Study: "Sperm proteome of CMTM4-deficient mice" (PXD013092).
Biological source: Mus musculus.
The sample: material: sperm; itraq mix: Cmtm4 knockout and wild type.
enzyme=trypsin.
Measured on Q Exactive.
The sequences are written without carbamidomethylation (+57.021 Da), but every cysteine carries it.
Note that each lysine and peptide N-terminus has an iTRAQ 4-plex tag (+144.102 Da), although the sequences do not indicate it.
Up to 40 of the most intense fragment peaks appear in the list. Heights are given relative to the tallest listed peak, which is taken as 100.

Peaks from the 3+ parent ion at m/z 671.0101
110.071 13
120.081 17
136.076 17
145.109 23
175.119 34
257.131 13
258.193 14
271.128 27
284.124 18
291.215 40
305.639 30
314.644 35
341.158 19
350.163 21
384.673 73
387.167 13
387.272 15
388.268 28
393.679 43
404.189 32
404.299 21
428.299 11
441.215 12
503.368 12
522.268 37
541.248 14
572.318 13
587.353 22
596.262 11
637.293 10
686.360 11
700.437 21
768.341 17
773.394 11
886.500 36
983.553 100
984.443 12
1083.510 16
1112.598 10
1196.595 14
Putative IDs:
1) GSDHSASLEPGELAELVR, probability 99%
Chemical formula: C82[13C]3H139N24[15N]O31; Calculated monoisotopic mass: 2010.0140 Da; Mass error: -2.7 ppm; Share of listed intensity explained: 66%; Backbone bonds with an ion: 12 of 17; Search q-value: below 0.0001; Protein: N-acetylneuraminate-9-phosphate synthase (Nans, Q99J77); Stretches of unproven order: G1-D3, G11-E12, A14-E15, L16-V17
What each peak is: {"983.553": "y9", "384.673": "b7-H2O^2", "393.679": "b7^2", "886.500": "y8", "314.644": "b5^2", "175.119": "y1", "404.189": "b3", "305.639": "b5-H2O^2", "271.128": "b4^2", "145.109": "tag ion", "587.353": "y5", "350.163": "b6^2", "700.437": "y6", "341.158": "b6-H2O^2", "284.124": "internal EPG", "768.341": "b7-H2O", "387.272": "y3", "541.248": "b4", "110.071": "imm H", "441.215": "b8-H2O^2", "1112.598": "y10"}